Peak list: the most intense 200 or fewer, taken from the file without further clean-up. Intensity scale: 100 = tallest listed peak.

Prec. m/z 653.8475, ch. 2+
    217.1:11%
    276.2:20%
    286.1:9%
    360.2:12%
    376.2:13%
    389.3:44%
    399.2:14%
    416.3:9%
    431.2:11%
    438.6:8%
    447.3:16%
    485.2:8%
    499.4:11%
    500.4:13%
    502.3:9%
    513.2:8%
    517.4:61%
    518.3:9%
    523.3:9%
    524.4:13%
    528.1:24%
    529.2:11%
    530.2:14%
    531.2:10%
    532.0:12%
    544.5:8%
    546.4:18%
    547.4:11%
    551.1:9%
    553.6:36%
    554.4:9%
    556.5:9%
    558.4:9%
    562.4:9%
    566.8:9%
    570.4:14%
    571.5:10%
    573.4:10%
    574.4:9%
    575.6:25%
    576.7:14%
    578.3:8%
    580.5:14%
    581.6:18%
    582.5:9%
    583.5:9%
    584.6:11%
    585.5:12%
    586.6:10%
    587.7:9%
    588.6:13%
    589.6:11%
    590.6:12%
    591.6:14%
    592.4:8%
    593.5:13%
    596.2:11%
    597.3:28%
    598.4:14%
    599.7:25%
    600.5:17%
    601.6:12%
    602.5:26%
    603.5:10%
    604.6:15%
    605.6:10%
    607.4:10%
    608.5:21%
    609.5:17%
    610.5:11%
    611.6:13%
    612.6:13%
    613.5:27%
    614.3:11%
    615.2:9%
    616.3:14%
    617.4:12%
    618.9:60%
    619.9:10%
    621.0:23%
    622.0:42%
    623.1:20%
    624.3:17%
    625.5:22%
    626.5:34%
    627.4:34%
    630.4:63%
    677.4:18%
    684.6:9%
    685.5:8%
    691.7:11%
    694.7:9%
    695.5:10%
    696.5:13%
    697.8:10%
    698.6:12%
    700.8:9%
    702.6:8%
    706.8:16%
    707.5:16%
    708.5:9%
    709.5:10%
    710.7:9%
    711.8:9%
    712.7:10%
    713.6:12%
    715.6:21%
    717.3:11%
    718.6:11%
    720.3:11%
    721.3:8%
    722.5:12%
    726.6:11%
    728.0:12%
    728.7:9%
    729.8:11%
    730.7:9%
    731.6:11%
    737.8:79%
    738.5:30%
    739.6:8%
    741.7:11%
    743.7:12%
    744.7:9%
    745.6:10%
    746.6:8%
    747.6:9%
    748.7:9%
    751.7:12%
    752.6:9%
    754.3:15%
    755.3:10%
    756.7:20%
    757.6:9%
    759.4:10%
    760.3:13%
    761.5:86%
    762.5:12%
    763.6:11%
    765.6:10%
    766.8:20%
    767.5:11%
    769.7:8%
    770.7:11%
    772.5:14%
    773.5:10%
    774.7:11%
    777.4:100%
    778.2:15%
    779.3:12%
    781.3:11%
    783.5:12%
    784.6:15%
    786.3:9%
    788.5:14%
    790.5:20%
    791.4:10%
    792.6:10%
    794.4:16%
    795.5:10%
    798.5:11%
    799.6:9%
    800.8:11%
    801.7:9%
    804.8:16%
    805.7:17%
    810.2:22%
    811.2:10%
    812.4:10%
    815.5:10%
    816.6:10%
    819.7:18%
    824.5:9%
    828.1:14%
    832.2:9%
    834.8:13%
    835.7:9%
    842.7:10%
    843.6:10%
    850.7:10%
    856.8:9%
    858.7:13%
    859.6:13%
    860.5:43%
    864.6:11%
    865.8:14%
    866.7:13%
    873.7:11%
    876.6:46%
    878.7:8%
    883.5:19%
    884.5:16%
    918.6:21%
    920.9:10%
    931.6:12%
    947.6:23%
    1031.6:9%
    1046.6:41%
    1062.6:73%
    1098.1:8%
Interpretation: LMDAVM[+15.9949]LQLTR
Certainty: fair
Alternatives: LM[+15.9949]DAVMLQLTR (speculative)
These differ only in where the modification sits.
Measured neutral mass: 1305.680 Da
Ions assigned (top candidate): y6 777.4; y9 1062.6; y5 630.4; y4 517.4; y7 876.6; y3 389.3; y8 947.6; b8 918.6; b7 790.5; y2 276.2; b6 677.4; b5 530.2; b3 360.2; b4 431.2; b7 M+1 791.4; b9 1031.6; y4 M+1 518.3

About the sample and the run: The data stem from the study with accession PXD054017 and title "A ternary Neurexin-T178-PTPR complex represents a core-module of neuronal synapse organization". The study's record names Mus musculus and Rattus norvegicus. Experimental condition: material: brain membrane fraction; treatment: affinity purification with anti-GBRG2; method: Orbitrap Elite, CID top10. The digestion used trypsin. The fragment scans are low resolution (about ±0.5 m/z).